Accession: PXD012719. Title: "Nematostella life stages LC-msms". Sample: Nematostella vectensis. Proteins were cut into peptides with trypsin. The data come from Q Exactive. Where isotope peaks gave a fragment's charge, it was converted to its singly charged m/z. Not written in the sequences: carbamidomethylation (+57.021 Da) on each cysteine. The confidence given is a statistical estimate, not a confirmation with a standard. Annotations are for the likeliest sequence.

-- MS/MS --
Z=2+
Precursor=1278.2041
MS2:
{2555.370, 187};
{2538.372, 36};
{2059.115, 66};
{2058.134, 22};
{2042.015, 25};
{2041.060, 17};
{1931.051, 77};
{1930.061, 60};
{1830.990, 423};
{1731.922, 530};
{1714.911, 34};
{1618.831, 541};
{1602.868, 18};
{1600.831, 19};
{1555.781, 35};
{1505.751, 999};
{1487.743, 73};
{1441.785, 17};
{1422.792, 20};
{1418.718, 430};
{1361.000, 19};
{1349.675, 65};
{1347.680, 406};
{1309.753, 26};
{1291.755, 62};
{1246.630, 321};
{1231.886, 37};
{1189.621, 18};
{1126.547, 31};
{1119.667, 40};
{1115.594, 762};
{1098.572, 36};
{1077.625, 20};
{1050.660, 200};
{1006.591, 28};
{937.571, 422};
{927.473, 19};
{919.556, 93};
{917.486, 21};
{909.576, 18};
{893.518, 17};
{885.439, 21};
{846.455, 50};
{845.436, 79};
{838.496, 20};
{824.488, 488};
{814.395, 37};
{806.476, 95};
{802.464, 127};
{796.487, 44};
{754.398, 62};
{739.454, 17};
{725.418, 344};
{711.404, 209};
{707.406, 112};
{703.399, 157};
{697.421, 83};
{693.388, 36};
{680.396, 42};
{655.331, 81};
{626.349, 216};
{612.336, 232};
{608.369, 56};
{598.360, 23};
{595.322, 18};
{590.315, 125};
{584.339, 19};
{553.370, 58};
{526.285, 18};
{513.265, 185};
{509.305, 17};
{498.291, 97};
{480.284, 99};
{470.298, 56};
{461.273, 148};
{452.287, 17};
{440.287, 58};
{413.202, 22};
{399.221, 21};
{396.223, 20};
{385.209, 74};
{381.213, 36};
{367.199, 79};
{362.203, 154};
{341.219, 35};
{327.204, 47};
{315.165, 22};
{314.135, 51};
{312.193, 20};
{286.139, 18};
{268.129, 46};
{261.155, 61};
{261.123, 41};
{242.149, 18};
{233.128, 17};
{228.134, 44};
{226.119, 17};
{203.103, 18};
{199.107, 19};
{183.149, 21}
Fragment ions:
  183.149 a2
  199.107 internal-PT
  228.134 internal-VQ
  261.155 y2
  268.129 internal-PTS-H2O
  286.139 internal-PTS
  312.193 b3
  314.135 internal-PTD
  315.165 internal-SVQ
  327.204 internal-VQV
  362.203 y3
  381.213 b4-H2O
  385.209 internal-PTSV
  399.221 b4
  413.202 internal-PTDV
  440.287 internal-QVVL
  461.273 y4
  470.298 a5
  480.284 b5-H2O
  498.291 b5
  513.265 internal-PTSVQ
  526.285 internal-PTDVL
  590.315 y5
  612.336 internal-PTSVQV
  626.349 b6
  655.331 internal-PTDVLE
  697.421 a7
  703.399 y6
  707.406 b7-H2O
  725.418 b7
  796.487 a8
  802.464 y7
  806.476 b8-H2O
  824.488 b8
  909.576 a9
  917.486 y8
  919.556 b9-H2O
  937.571 b9
  1050.660 b10
  1098.572 y10-NH3
  1115.594 y10
  1119.667 b11-H2O
  1246.630 y11
  1291.755 b13-H2O
  1347.680 y12
  1418.718 y13
  1422.792 b14-H2O
  1487.743 y14-H2O
  1505.751 y14
  1600.831 y15-H2O
  1618.831 y15
  1714.911 y16-NH3
  1731.922 y16
  1830.990 y17
  1930.061 y18
  1931.051 y18 iso1
  2041.060 y19-NH3
  2058.134 y19
ID: LPTSVQVVLLSATMPTDVLEVTNK (99%)
Mods: none
Explained intensity: 84%
Backbone bonds with an ion: 19 of 23
Protein: RNA helicase (NEMVEDRAFT_v1g236625, A7RTJ5)
Protein positions: 209-232
Species: Nematostella vectensis
Measured neutral mass: 2554.394 Da
Stretches of unproven order: L1-T3, P15-T16, N23-K24